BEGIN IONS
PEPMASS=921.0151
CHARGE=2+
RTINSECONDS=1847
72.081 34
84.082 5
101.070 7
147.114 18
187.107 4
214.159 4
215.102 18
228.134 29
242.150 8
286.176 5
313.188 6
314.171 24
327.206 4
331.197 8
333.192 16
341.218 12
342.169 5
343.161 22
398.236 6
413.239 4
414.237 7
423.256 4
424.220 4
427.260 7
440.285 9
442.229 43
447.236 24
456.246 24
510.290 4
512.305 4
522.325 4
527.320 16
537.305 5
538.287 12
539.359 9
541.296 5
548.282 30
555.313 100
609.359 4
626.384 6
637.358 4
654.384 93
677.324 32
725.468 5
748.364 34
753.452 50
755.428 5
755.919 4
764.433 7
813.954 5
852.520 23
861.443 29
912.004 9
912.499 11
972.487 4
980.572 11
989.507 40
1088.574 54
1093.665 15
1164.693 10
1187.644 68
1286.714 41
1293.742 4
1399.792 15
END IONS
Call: VDVQLVVVQLAETNWK (99%)
Formula: C84H137N21O25; Calculated mass: 1840.0094 Da; Mass error: +3.4 ppm; Share of listed intensity explained: 93%; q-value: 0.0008
Matched peaks: b5 = 555.313 | b6 = 654.384 | y10 = 1187.644 | y9 = 1088.574 | b7 = 753.452 | b4 = 442.229 | y11 = 1286.714 | y8 = 989.507 | imm(V) = 72.081 | y6 = 748.364 | y5 = 677.324 | y4 = 548.282 | y7 = 861.443 | int(VQ) = 228.134 | y3 = 447.236 | int(DVQL) = 456.246 | b3 = 314.171 | b8 = 852.520 | int(DVQ) = 343.161 | y1 = 147.114 | b2 = 215.102 | y2 = 333.192 | a5 = 527.320 | y12 = 1399.792 | b10 = 1093.665 | int(VQL) = 341.218 | b5-NH3 = 538.287 | b9 = 980.572 | precursor-NH3 2+ = 912.499 | b11 = 1164.693 | precursor-H2O 2+ = 912.004 | int(VQLV) = 440.285 | int(QL) = 242.150 | a4 = 414.237 | y13 2+ = 764.433 | imm(Q) = 101.070 | a6 = 626.384 | int(QLA) = 313.188 | b5-H2O = 537.305 | y14 2+ = 813.954 | a3 = 286.176 | imm(K-NH3) = 84.082 | y13-H2O 2+ = 755.428 | y8-NH3 = 972.487 | b6-NH3 = 637.358 | b4-H2O = 424.220 | b12 = 1293.742 | int(VVQ) = 327.206 | a2 = 187.107 | y13-NH3 2+ = 755.919

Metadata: The enzyme used for digestion was trypsin. Spectra were acquired by CID fragmentation.